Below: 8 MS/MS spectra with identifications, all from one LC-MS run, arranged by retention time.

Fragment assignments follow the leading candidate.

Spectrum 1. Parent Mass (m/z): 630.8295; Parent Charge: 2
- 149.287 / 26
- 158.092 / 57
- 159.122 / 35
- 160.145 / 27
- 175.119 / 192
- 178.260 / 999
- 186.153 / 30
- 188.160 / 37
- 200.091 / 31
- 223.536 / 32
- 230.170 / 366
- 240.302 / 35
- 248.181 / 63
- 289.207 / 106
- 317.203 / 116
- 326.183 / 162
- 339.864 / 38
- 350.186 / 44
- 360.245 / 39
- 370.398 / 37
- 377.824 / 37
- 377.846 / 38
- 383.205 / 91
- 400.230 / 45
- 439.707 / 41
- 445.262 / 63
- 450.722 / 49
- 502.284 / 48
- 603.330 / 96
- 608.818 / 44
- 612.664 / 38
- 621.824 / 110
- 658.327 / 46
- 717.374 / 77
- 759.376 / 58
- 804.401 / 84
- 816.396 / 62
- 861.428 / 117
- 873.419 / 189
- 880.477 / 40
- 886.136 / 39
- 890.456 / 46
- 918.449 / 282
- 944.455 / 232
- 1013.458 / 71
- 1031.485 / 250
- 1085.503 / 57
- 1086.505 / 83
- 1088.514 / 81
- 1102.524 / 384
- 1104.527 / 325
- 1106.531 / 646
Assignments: 175.119 is y1 +R; 400.230 is y4 +GPA; 658.327 is y8; 759.376 is y9 +T; 816.396 is y10 +G; 873.419 is y11 +G; 944.455 is y12 +A; 317.203 is b1 +[TMT6plex]-S; 445.262 is b3 +AG; 502.284 is b4 +G; 603.330 is b5 +T; 717.374 is b7 +GG; 804.401 is b8 +S; 861.428 is b9 +G; 918.449 is b10 +G; 158.092 is y1-NH3; 326.183 is y3-NH3; 383.205 is y4-NH3; 289.207 is a1; 360.245 is a2; 890.456 is a10; 621.824 is p-H2O 2+; 230.170 is cleaved tag
Proposed peptide: [TMT6plex]-SAGGTGGSGGPAR
ID confidence: firm
Alternative assignments: n/a
Precursor error: +1.8 ppm
Bonds covered: 10 of 12
Organism: Cricetulus griseus

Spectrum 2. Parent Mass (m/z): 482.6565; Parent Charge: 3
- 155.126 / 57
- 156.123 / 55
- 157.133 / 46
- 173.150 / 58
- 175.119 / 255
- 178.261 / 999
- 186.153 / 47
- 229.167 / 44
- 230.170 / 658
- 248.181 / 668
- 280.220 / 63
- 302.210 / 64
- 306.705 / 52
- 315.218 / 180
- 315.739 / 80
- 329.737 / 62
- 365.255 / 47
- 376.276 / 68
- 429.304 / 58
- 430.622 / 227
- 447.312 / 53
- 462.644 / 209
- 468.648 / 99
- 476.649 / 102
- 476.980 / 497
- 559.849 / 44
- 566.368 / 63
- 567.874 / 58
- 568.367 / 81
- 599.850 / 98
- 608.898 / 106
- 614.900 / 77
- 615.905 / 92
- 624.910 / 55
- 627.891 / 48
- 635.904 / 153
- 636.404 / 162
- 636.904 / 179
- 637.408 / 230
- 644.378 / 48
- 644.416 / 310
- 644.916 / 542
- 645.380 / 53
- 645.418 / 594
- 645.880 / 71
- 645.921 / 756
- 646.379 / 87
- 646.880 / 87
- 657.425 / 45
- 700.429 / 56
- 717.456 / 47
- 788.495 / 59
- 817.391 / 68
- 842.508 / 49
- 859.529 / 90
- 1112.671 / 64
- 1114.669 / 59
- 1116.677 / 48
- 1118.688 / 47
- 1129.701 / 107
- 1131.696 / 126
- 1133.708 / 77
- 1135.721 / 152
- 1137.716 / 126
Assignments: 175.119 is y1 +R; 302.210 is y3 2+ +AK[TMT6plex]; 717.456 is y5 +GG; 788.495 is y6 +A; 859.529 is y7 +A; 329.737 is b2 2+ +[TMT6plex]-K[TMT6plex]A; 365.255 is b3 2+ +A; 700.429 is y5-NH3; 842.508 is y7-NH3; 476.649 is p-H2O 3+; 476.980 is p-NH3 3+; 230.170 is cleaved tag
Proposed peptide: [TMT6plex]-K[TMT6plex]AAGGAK[TMT6plex]R
ID confidence: good
Alternative assignments: n/a
Precursor error: +2.1 ppm
Bonds covered: 5 of 7
Organism: Cricetulus griseus

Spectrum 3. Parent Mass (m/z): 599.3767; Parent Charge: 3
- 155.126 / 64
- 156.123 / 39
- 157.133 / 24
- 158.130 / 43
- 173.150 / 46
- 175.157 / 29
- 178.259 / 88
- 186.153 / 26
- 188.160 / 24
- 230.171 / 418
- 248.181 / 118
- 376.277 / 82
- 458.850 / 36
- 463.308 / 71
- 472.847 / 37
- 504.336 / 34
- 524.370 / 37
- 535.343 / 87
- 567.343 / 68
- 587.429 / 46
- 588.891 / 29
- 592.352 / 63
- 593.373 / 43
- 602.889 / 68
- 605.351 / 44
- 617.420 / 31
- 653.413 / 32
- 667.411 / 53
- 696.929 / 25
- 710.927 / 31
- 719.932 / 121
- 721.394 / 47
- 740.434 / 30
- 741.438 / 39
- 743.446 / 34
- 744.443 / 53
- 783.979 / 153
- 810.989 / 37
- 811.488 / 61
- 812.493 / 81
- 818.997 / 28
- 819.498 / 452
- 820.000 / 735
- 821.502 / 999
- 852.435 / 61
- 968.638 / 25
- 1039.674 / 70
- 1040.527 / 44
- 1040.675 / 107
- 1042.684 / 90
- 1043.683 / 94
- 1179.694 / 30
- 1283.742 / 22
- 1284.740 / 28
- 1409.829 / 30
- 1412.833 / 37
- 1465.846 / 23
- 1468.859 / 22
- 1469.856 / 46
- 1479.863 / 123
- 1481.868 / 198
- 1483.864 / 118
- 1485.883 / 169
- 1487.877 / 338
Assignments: 376.277 is y1 +K[TMT6plex]; 463.308 is y2 +S; 592.352 is y3 +E; 721.394 is y4 +E; 852.435 is y5 +M; 605.351 is y6 2+ +K[TMT6plex]; 587.429 is b1 +[TMT6plex]-K[TMT6plex]; 472.847 is b2 2+ +K[TMT6plex]; 602.889 is b4 2+ +ME; 667.411 is b5 2+ +E; 710.927 is b6 2+ +S; 593.373 is p-H2O 3+; 230.171 is cleaved tag
Proposed peptide: [TMT6plex]-K[TMT6plex]K[TMT6plex]MEESK[TMT6plex]
ID confidence: good
Alternative assignments: n/a
Precursor error: +1.9 ppm
Bonds covered: 6 of 6

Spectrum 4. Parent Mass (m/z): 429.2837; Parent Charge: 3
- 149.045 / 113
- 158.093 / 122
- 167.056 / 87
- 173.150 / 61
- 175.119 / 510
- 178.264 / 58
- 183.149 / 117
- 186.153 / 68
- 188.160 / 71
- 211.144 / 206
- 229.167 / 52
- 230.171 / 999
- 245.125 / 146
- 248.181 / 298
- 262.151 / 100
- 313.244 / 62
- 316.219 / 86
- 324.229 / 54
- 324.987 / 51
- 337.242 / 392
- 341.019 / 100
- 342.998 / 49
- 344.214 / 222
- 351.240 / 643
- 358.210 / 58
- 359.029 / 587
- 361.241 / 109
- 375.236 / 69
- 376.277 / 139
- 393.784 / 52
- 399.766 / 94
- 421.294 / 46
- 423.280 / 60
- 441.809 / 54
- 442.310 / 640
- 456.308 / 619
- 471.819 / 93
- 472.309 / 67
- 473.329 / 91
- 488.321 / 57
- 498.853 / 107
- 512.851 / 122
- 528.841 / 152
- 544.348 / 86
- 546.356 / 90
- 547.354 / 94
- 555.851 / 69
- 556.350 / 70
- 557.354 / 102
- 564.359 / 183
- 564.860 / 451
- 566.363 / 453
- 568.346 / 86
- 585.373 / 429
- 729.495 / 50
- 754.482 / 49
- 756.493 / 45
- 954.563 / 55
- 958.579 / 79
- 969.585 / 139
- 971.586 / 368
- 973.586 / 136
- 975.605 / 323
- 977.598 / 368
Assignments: 175.119 is y1 +R; 262.151 is y2 +S; 375.236 is y3 +I; 488.321 is y4 +L; 585.373 is y5 +P; 471.819 is y6 2+ +K[TMT6plex]; 344.214 is b1 +[TMT6plex]-N; 351.240 is b2 2+ +K[TMT6plex]; 399.766 is b3 2+ +P; 456.308 is b4 2+ +L; 512.851 is b5 2+ +I; 158.093 is y1-NH3; 245.125 is y2-NH3; 358.210 is y3-NH3; 568.346 is y5-NH3; 316.219 is a1; 423.280 is p-H2O 3+; 324.229 is int. PLI; 230.171 is cleaved tag
Proposed peptide: [TMT6plex]-NK[TMT6plex]PLISR
ID confidence: firm
Alternative assignments: n/a
Precursor error: +0.7 ppm
Bonds covered: 6 of 6

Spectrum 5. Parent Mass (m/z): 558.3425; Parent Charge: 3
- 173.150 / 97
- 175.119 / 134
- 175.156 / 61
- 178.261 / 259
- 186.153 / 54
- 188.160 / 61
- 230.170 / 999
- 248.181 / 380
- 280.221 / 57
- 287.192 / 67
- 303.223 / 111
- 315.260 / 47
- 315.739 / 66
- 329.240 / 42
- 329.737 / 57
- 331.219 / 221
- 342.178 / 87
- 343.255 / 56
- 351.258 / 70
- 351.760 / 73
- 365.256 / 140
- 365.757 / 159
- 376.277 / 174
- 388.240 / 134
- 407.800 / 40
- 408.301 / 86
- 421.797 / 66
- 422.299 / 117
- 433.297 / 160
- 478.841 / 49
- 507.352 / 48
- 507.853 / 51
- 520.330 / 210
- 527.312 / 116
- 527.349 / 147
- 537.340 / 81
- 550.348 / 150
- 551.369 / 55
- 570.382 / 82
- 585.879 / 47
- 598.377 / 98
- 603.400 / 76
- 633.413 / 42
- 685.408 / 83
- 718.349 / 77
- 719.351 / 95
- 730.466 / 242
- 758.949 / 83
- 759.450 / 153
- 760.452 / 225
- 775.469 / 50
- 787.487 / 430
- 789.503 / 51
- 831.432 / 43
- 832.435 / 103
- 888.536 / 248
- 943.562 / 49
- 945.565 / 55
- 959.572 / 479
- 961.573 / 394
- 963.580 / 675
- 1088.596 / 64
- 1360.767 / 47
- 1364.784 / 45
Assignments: 175.119 is y1 +R; 718.349 is y7; 831.432 is y8 +L; 329.737 is b2 2+ +[TMT6plex]-K[TMT6plex]A; 365.256 is b3 2+ +A; 421.797 is b4 2+ +I; 342.178 is y3-NH3; 230.170 is cleaved tag
Proposed peptide: [TMT6plex]-K[TMT6plex]AAILGSSQPSR
ID confidence: good
Alternative assignments: n/a
Precursor error: +1.1 ppm
Bonds covered: 5 of 11

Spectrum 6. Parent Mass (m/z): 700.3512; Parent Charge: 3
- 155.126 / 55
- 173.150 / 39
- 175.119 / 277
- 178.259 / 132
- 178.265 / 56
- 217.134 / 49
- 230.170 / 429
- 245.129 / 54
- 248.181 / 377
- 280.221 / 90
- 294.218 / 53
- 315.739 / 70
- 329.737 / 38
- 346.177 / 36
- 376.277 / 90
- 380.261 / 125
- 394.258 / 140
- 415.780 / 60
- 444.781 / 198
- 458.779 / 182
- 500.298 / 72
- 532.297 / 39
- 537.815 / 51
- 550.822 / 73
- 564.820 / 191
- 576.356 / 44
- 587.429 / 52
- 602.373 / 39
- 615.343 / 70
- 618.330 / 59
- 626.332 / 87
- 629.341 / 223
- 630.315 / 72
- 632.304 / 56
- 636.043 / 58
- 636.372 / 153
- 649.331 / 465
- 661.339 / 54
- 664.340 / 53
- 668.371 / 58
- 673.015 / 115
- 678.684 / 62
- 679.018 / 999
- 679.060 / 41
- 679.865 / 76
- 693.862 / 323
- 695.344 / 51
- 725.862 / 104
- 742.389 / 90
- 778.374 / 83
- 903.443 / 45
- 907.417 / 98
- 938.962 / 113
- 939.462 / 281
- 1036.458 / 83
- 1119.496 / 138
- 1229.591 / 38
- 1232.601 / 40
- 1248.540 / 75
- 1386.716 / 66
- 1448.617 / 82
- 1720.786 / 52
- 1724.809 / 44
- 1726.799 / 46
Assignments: 175.119 is y1 +R; 649.331 is y5; 778.374 is y6 +E; 907.417 is y7 +E; 1036.458 is y8 +E; 587.429 is b1 +[TMT6plex]-K[TMT6plex]; 294.218 is b1 2+; 329.737 is b2 2+ +A; 394.258 is b3 2+ +E; 458.779 is b4 2+ +E; 532.297 is b5 2+ +M[Oxidation]; 661.339 is b7 2+ +EE; 725.862 is b8 2+ +E; 632.304 is y5-NH3; 1119.496 is y9-CH4SO; 1248.540 is y10-CH4SO; 1448.617 is y12-CH4SO; 1386.716 is b8-CH4SO; 679.018 is p-CH4SO 3+; 346.177 is int. PFT; 230.170 is cleaved tag
Proposed peptide: [TMT6plex]-K[TMT6plex]AEEM[Oxidation]EEEPFTER
ID confidence: firm
Alternative assignments: n/a
Precursor error: +1.1 ppm
Bonds covered: 9 of 12
Organism: Cricetulus griseus

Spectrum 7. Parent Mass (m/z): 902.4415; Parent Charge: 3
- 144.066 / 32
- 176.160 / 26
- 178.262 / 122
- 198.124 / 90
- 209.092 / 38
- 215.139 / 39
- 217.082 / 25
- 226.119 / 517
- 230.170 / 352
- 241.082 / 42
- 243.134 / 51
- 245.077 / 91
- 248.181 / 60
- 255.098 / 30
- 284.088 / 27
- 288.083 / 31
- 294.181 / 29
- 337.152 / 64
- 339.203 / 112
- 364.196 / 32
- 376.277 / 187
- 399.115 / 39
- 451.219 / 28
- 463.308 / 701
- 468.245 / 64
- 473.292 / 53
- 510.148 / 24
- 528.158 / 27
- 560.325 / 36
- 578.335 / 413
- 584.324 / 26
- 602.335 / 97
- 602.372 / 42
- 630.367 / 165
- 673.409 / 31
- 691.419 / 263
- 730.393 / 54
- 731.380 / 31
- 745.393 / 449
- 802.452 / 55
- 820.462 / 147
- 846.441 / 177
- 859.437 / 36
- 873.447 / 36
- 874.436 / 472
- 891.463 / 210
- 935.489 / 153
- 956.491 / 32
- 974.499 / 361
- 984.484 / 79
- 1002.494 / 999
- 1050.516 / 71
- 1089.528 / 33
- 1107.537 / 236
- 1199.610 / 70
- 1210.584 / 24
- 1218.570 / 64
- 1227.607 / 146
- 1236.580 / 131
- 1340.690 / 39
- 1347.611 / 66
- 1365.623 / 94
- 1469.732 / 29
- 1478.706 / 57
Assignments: 376.277 is y1 +K[TMT6plex]; 463.308 is y2 +S; 578.335 is y3 +D; 691.419 is y4 +L; 820.462 is y5 +E; 935.489 is y6 +D; 468.245 is y6 2+; 1050.516 is y7 +D; 1107.537 is y8 +G; 1236.580 is y9 +E; 1365.623 is y10 +E; 1478.706 is y11 +L; 144.066 is b1 +[Acetyl]-T; 630.367 is b3 +EK[TMT6plex]; 745.393 is b4 +D; 874.436 is b5 +E; 1002.494 is b6 +Q; 1227.607 is b8 +PQ; 1340.690 is b9 +L; 1469.732 is b10 +E; 560.325 is y3-H2O; 673.409 is y4-H2O; 802.452 is y5-H2O; 1089.528 is y8-H2O; 1218.570 is y9-H2O; 1347.611 is y10-H2O; 255.098 is b2-H2O; 364.196 is b4-H2O 2+; 984.484 is b6-H2O; 1210.584 is b8-NH3; 602.372 is a3; 846.441 is a5; 974.499 is a6; 1199.610 is a8; 198.124 is int. QP-CO; 215.139 is int. LE-CO; 217.082 is int. DE-CO; 226.119 is int. QP; 243.134 is int. LE; 245.077 is int. DE; 288.083 is int. GDD; 339.203 is int. PQL; 473.292 is int. K[TMT6plex]D; 584.324 is int. EK[TMT6plex]D-H2O; 602.335 is int. EK[TMT6plex]D; 730.393 is int. K[TMT6plex]DEQ; 731.380 is int. EK[TMT6plex]DE; 230.170 is cleaved tag
Proposed peptide: [Acetyl]-TEK[TMT6plex]DEQPQLEEGDDELDSK[TMT6plex]
ID confidence: firm
Alternative assignments: n/a
Precursor error: +2.1 ppm
Bonds covered: 16 of 18
Organism: Cricetulus griseus

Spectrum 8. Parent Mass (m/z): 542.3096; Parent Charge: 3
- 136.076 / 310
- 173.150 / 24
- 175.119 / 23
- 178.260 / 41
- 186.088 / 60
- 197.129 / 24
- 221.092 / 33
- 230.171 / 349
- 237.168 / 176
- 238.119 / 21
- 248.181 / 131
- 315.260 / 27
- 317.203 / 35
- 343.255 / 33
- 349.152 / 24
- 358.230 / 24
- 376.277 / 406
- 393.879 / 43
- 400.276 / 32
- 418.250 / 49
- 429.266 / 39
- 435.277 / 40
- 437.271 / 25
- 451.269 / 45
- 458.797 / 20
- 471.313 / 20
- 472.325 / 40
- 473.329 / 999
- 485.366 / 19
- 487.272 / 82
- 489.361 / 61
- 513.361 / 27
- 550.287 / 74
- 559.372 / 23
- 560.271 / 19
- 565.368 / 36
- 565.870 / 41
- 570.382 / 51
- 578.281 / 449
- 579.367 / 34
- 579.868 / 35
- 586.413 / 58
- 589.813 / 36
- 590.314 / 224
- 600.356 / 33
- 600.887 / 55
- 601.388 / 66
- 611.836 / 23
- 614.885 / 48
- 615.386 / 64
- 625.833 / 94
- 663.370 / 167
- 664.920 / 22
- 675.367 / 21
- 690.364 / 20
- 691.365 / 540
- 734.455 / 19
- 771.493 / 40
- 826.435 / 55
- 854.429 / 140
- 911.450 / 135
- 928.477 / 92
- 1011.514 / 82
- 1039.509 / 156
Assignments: 376.277 is y1 +K[TMT6plex]; 473.329 is y2 +P; 237.168 is y2 2+; 586.413 is y3 +L; 771.493 is y5 +GQ; 317.203 is b1 +[TMT6plex]-S; 418.250 is b2 +T; 578.281 is b3 +C[Carbamidomethyl]; 691.365 is b4 +L; 854.429 is b5 +Y; 911.450 is b6 +G; 1039.509 is b7 +Q; 560.271 is b3-H2O; 550.287 is a3; 663.370 is a4; 826.435 is a5; 1011.514 is a7; 186.088 is int. GQ; 221.092 is int. YG; 349.152 is int. YGQ; 136.076 is Imm-Y; 230.171 is cleaved tag
Proposed peptide: [TMT6plex]-STC[Carbamidomethyl]LYGQLPK[TMT6plex]
ID confidence: firm
Alternative assignments: n/a
Precursor error: +0.6 ppm
Bonds covered: 9 of 9

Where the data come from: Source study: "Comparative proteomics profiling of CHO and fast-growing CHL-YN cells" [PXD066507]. Sample source (organism): Cricetulus griseus. RIPA lysis, DTT/iodoacetamide, SP3 cleanup, on-bead trypsin digestion, TMT10plex labelling, pooling, basic reversed-phase fractionation into 24 fractions; nanoLC C18 90 min gradient, Orbitrap Fusion Lumos, data-dependent top-15 HCD MS2. Conditions of this sample: tmt channels: CHO-K1-IgG cells, CHL-YN-IgG cells, lung tissue (triplicates); fraction: 24. enzyme=trypsin. How were the spectra acquired? On Orbitrap Fusion Lumos, using HCD.